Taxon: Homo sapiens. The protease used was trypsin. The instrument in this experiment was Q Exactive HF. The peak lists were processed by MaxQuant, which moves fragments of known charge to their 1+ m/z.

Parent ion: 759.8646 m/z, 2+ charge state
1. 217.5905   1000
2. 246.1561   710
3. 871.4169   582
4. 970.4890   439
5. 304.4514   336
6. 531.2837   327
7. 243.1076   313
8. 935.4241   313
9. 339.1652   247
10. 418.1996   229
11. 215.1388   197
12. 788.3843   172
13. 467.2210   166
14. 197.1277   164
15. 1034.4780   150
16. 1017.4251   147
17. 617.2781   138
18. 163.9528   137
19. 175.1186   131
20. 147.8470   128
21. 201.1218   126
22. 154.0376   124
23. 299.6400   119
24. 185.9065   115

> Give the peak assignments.
175.1186 [y1]; 215.1388 [a2]; 243.1076 [internal NQ]; 246.1561 [y2]; 339.1652 [b3-H2O]; 418.1996 [y4]; 467.2210 [b4-H2O]; 531.2837 [y5]; 788.3843 [y7]; 871.4169 [y8-CH4SO]; 935.4241 [y8]; 970.4890 [y9-CH4SO]; 1034.4780 [y9]

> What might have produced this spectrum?
ELNQVM[Oxidation]EQLGDAR
Conf.: 0.99

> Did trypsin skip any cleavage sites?
None present.

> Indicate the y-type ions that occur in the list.
y1, y2, y4, y5, y7, y8 and y9.

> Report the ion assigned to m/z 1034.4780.
m/z 1034.4780 = y9; the last 9 residues (VMEQLGDAR), charge 1+.

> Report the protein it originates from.
Structural maintenance of chromosomes protein 1A (SMC1A, Q14683), residues 476 to 488.